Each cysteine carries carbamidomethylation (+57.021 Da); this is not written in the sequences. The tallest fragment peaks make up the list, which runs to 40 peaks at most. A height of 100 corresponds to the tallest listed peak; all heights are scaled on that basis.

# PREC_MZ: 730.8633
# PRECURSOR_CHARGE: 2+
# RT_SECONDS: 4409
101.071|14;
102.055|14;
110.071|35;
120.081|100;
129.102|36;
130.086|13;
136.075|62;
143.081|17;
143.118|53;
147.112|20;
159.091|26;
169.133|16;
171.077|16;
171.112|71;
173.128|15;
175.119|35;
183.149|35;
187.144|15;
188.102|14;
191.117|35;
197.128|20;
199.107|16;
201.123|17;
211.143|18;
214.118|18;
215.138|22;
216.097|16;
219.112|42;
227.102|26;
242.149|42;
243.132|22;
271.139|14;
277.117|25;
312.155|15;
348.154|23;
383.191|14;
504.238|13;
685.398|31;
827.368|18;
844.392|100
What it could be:
1. AVAFEVPGWNNEK, 75%
2. something unlisted, 25%
Precursor neutral mass: 1459.712 Da
Fragment annotation:
147.112 y1 +K
504.238 y4 +NNE
844.392 y7 +PGW
171.112 b2 +AV
242.149 b3 +A
129.102 y1-H2O
130.086 y1-NH3
827.368 y7-NH3
143.118 a2
348.154 internal AFE
383.191 internal EVPG
102.055 E immonium
120.081 F immonium
159.091 W immonium

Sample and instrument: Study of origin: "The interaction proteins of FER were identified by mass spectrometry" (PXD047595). This one is from Arabidopsis thaliana. Sample details: genotype: FER-GFP transgenic; treatment: FER-GFP pull-down. Proteins were subjected to digestion with trypsin. The fragmentation method was HCD, and the measurements were made on Q Exactive Plus.